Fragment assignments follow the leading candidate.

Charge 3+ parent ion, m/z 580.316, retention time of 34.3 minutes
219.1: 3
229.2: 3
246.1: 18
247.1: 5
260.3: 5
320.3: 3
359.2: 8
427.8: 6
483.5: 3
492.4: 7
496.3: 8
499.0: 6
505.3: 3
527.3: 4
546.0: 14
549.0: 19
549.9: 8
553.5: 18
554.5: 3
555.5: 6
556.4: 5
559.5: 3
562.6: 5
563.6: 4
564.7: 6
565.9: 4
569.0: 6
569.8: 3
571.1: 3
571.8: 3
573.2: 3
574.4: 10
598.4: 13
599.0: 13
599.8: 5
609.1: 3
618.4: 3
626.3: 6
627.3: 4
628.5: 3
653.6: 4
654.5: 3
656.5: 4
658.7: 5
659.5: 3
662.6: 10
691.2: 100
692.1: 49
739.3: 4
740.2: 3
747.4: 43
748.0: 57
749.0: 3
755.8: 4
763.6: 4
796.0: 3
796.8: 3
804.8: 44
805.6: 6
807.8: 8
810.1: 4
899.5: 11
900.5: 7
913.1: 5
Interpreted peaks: y5 505.3 | y6 618.4 | y8++ 427.8 | y10++ 549.0 | y11++ 598.4 | y12++ 662.6 | y13++ 691.2 | y15++ 804.8 | b3 359.2 | y2 or b2 246.1 | y14++ or b14++ 747.4 | parent-H2O+++ 574.4
Proposed sequence: MNIGQVLEVHLGMAVK - secure
PTMs: none
Molecular formula: C76H131N21O21S2
Monoisotopic mass: 1737.9270 Da
Bonds covered: 8 of 15
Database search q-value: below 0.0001
Source protein: DNA-directed RNA polymerase subunit beta (rpoB, A0AAC9W5P9)
Species: Eubacterium limosum
Observed mass: 1737.926 Da
Order not fixed by the main ion series: N2-I3, L7-E8, V9-H10, G12-K16

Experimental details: The sample under study is from Eubacterium limosum. Experimental condition: strain: ATCC 8486; material: cells; medium: defined medium with 50 mM proline betaine; treatment: growth substrate proline betaine. Digestion protease: trypsin. Spectra were acquired on Orbitrap Fusion. Low-resolution MS/MS; allow 0.5 m/z on fragment masses.